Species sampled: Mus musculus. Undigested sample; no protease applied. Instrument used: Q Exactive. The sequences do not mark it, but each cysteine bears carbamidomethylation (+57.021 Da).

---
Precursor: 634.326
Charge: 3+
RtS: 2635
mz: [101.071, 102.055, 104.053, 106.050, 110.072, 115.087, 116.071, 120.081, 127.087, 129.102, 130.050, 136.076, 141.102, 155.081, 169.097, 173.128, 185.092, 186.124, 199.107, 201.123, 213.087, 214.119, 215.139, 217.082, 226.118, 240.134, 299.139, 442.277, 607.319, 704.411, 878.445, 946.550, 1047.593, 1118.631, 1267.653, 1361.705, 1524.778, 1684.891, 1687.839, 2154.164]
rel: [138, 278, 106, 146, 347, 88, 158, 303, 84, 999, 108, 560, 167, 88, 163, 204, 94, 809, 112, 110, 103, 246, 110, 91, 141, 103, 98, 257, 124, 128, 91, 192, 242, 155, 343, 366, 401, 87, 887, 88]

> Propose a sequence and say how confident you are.
NVYYNEATGGKYVPRAV (almost certain)

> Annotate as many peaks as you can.
imm. E = 102.055 | imm. Y = 136.076 | a2 = 186.124 | b2 = 214.119 | y4 = 442.277 | y6 = 704.411 | y9 = 946.550 | y10 = 1047.593 | y11 = 1118.631 | y13 = 1361.705 | y14 = 1524.778 | y15 = 1687.839

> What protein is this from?
Tubulin beta-4B chain (Tubb4b, P68372), residues 48 to 64.

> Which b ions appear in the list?
b2.

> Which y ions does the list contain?
y4, y6, y9, y10, y11, y13, y14 and y15.